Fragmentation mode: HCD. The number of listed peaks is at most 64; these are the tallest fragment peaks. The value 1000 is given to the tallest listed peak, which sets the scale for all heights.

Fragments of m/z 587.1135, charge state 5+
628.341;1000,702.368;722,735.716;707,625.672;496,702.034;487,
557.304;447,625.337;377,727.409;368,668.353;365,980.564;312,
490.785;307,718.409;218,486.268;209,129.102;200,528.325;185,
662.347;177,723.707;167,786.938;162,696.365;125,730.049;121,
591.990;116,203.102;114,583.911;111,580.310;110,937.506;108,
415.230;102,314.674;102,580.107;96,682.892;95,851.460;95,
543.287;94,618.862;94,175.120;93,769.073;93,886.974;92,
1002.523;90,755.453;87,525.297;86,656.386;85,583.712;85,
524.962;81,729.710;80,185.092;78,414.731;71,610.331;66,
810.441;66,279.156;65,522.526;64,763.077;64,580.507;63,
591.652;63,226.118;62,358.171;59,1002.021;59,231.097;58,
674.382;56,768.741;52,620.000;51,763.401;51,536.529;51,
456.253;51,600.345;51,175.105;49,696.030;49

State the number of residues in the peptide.
29 residues.

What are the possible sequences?
KSGAAAAAVTTETAQ[Deamidated]HAQGAKPQVQPQKR
Confidence in the match: high, 99%

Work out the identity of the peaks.
175.120: y1
528.325: y4
656.386: y5
755.453: y6
980.564: y8
490.785: y8++
618.862: y11++
682.892: y12++
718.409: y13++
786.938: y14++
524.962: y14+++
851.460: y15++
886.974: y16++
591.652: y16+++
937.506: y17++
625.337: y17+++
1002.021: y18++
668.353: y18+++
702.034: y19+++
735.716: y20+++
768.741: y21+++
415.230: b5
486.268: b6
557.304: b7
279.156: b7++
628.341: b8
314.674: b8++
727.409: b9
414.731: b10++
674.382: y12-NH3++
610.331: b8-H2O
810.441: b10-H2O
456.253: b11-H2O++
600.345: a8
583.712: prec-NH3^5
185.092: int TT-H2O
203.102: int TT
226.118: int PQ
231.097: int TE
525.297: y14+++ isotope
583.911: prec-NH3^5 isotope
591.990: y16+++ isotope
625.672: y17+++ isotope
702.368: y19+++ isotope
769.073: y21+++ isotope
1002.523: y18++ isotope

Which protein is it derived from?
Ferrochelatase, mitochondrial (FECH, P22830), residues 37 to 65.